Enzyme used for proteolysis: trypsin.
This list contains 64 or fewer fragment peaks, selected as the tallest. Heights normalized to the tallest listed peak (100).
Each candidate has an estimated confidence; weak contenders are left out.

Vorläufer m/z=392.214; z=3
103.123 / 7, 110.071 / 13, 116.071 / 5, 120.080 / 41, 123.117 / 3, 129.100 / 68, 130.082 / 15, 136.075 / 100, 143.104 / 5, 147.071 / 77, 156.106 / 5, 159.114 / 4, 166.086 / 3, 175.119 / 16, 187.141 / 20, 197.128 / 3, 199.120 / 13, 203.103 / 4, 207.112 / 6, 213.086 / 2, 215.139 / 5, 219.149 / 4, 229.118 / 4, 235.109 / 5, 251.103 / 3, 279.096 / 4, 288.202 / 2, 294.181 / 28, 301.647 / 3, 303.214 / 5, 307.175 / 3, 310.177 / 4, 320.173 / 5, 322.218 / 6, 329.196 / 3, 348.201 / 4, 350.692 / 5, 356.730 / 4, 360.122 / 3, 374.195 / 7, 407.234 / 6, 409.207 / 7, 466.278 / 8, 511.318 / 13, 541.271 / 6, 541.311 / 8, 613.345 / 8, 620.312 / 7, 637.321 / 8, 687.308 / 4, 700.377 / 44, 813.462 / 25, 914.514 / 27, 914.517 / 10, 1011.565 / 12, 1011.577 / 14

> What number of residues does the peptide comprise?
9 residues long.

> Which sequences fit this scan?
YPTLSFYKR (99%)

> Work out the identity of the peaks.
Y immonium 136.075; y5 700.377; F immonium 120.080; y7 914.514; y6 813.462; y1 175.119; y8 1011.565; y3 466.278; y4 613.345; internal SF-CO 207.112; y6++ 407.234; internal SF 235.109; y2 303.214; internal TL 215.139; y5++ 350.692; y4++ 307.175; internal TL-H2O 197.128